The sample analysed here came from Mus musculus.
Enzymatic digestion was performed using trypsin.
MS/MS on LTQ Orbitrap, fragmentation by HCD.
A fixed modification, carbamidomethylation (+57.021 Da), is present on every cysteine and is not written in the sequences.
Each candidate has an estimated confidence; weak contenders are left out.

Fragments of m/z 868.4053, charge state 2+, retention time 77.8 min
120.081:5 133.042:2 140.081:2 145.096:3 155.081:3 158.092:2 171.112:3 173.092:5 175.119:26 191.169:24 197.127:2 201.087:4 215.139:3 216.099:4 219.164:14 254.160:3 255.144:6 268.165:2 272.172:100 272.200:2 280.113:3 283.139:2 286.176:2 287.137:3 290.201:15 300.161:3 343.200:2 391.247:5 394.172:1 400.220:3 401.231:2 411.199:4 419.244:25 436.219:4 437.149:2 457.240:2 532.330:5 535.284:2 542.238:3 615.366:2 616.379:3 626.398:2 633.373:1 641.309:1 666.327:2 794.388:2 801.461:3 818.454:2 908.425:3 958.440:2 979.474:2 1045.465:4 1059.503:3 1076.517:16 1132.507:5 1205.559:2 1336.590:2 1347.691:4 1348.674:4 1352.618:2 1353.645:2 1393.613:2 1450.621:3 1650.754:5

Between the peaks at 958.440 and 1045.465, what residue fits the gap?
Gap of 87.025 observed, consistent with residue mass 87.032 for serine (S).

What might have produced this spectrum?
[Dimethyl]-GSLGGGFSSGGFSGGSFSR
Chance of being right: 90%

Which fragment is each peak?
y1: 175.119
y18: 1650.754
imm. F: 120.081
b2: 173.092
y12: 1132.507
y11: 1045.465
y16: 1450.621
b2-H2O: 155.081
b5: 400.220
a2: 145.096
y1-NH3: 158.092
b6: 457.240
y15: 1393.613
b3: 286.176
b3-H2O: 268.165
b4: 343.200
y10: 958.440
y14: 1336.590

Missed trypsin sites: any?
Zero.